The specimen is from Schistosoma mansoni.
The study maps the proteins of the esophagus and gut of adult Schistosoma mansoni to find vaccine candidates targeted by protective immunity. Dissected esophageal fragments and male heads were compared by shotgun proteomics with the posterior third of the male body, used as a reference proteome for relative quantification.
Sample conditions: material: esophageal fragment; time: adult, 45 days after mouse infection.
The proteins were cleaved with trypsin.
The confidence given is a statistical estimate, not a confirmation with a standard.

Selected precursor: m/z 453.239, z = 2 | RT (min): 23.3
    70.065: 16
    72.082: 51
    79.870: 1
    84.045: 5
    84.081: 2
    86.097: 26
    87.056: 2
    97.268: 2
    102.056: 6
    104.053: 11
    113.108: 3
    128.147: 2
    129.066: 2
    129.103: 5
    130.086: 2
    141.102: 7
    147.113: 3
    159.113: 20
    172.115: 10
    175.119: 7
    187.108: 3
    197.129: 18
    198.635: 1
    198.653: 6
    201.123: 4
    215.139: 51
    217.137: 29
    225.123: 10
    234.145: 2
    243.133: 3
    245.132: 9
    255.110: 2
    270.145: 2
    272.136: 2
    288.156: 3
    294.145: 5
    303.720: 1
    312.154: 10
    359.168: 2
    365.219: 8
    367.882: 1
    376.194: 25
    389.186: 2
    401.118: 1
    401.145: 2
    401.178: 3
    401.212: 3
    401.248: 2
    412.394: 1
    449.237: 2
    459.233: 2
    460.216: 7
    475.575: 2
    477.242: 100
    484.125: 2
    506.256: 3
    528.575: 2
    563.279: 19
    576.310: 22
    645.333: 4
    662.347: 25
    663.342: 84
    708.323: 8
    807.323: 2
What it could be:
* ELSVTSNR (0.99)
PTMs: none
Calculated monoisotopic mass: 904.4614 Da
Backbone bonds with an ion: 5 of 7
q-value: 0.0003
Observed mass: 904.463 Da
Interpreted peaks: {"175.119": "y1", "376.194": "y3", "477.242": "y4", "576.310": "y5", "663.342": "y6", "243.133": "b2", "272.136": "y2-NH3", "359.168": "y3-NH3", "459.233": "y4-H2O", "460.216": "y4-NH3", "645.333": "y6-H2O", "225.123": "b2-H2O", "312.154": "b3-H2O", "102.056": "a1", "215.139": "a2", "159.113": "internal SV-CO", "187.108": "internal SV", "201.123": "internal LS", "270.145": "internal SVT-H2O", "288.156": "internal SVT", "72.082": "immonium V", "84.045": "immonium E-H2O", "86.097": "immonium L/I", "87.056": "immonium N"}